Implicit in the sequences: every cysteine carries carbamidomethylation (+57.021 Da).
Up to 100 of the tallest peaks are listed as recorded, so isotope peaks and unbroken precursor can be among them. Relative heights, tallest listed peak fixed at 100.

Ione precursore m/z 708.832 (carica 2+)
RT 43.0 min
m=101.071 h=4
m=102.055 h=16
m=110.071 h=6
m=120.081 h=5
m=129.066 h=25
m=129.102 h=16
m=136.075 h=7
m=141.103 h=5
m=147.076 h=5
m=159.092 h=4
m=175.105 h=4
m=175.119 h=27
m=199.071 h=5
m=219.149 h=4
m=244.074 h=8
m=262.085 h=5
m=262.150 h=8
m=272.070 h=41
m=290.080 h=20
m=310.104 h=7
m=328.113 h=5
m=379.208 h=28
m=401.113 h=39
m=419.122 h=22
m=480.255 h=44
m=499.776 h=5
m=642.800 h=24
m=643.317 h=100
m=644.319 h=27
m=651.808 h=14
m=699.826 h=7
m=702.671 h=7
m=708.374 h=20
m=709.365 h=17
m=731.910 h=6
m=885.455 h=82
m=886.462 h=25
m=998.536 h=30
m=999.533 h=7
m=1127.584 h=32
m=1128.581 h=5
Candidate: ECEIK(+114.04)YTGFR (confidence 99%)
Modifications: a diglycine remnant of ubiquitin on K5
Chemical formula: C61H93N17O20S
Intensity explained: 75%
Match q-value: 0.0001
From protein: Core-binding factor subunit beta (Cbfb, Q08024)
Location: 24-33
Protein's organism: Mus musculus
Observed mass: 1415.649 Da
Order not fixed by the main ion series: E1-C2, G8-F9
Fragment ions:
102.055,a1+
120.081,immonium F
136.075,immonium Y
175.119,y1+
262.085,a2+
272.070,b2-H2O+
290.080,b2+
379.208,y3+
401.113,b3-H2O+
419.122,b3+
480.255,y4+
499.776,y7++
643.317,y5+
644.319,y5+ 13C
699.826,p-H2O++
885.455,y6+
886.462,y6+ 13C
998.536,y7+
999.533,y7+ 13C
1127.584,y8+
1128.581,y8+ 13C

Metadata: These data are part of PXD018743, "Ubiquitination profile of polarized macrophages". Organism of origin: Mus musculus. The sample: material: macrophages; treatment: vehicle (PBS); extract: K-ε-GG ubiquitin remnant peptide enrichment. Proteins were digested with trypsin. Acquisition: HCD on Q Exactive.